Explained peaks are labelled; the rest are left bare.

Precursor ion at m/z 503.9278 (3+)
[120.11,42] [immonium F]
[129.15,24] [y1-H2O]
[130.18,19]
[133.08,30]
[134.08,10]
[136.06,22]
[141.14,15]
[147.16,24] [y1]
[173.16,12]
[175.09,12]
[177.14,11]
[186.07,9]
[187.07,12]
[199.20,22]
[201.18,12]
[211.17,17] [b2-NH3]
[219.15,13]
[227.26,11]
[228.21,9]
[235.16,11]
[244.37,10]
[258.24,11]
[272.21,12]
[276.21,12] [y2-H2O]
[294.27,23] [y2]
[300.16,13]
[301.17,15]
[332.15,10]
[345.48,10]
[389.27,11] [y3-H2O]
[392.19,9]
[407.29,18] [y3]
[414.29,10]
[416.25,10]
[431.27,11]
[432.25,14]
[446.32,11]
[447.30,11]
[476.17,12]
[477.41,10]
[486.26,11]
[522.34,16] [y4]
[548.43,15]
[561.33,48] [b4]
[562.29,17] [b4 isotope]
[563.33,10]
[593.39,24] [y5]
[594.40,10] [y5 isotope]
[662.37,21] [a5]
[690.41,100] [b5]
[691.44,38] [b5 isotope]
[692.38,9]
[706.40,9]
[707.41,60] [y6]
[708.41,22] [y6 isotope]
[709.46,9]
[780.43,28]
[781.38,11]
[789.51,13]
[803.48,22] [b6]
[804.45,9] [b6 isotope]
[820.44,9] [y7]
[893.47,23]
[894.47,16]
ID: ARFE[+57.0215]ELNADLFK
P(correct): 0.20
Lower-ranked matches: [+57.0215]-ARFEELNADLFK (prob. 0.15); another sequence or form (prob. 0.65)
Too few site-determining ions to place the modification firmly.
Precursor neutral mass: 1508.762 Da

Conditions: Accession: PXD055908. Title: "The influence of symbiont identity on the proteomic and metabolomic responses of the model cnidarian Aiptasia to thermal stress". Sample organism: Exaiptasia diaphana. The sample: material: host tissue fraction (symbionts removed). The protein sample was treated with trypsin for digestion. These are HCD spectra acquired on Orbitrap Fusion Lumos. The fragment scans are low resolution (about ±0.5 m/z).